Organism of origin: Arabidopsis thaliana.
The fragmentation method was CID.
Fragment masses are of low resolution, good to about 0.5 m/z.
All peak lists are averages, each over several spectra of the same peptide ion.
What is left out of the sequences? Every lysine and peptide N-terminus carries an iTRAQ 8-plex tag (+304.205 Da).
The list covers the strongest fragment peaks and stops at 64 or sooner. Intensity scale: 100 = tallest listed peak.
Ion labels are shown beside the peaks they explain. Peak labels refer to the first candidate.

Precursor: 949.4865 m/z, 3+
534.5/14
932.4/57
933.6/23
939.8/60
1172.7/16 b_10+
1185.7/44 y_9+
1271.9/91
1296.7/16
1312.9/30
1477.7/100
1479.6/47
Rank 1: GLAGGLN[Deamidated]GLNSSAMIDGGDFDGAK (45%) or GLAGGLNGLN[Deamidated]SSAMIDGGDFDGAK (10%) or another sequence or form (45%)